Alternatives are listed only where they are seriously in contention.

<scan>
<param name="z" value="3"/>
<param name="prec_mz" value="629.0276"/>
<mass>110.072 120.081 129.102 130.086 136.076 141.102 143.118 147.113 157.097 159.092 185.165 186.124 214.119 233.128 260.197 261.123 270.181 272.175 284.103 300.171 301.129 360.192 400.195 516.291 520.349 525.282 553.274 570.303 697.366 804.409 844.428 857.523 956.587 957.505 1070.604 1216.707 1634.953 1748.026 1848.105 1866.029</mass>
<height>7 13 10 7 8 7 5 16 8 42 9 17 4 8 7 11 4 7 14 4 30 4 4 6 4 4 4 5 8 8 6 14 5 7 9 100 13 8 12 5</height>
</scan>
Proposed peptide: VGLWNVPYVSHIFLIK, probability 99%
Chemical formula: C94H141N21O20; Monoisotopic mass: 1884.0662 Da; Share of listed intensity explained: 76%; Precursor neutral mass: 1884.061 Da; Order not fixed by the main ion series: V1-G2, W4-N5, P7-Y8, S10-I12, F13-L14
Peak identities: {"147.113": "y1", "260.197": "y2", "520.349": "y4", "857.523": "y7", "956.587": "y8", "1216.707": "y10", "157.097": "b2", "270.181": "b3", "570.303": "b5", "130.086": "y1-17", "553.274": "b5-17", "129.102": "a2", "186.124": "int(NV-28)", "214.119": "int(NV)", "233.128": "int(PY-28)", "261.123": "int(PY)", "272.175": "int(LW-28)", "300.171": "int(LW)", "301.129": "int(WN)", "360.192": "int(VPY)", "400.195": "int(WNV)", "697.366": "int(PYVSHI)", "110.072": "immonium H", "120.081": "immonium F", "136.076": "immonium Y", "159.092": "immonium W"}

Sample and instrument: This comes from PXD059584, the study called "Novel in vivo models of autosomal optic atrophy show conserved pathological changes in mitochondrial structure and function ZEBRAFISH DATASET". The material is from Danio rerio. Conditions of this sample: material: larval heads. enzyme=trypsin. Acquired on Q Exactive. Fragment m/z values are singly charged equivalents where a charge could be assigned, and as recorded otherwise.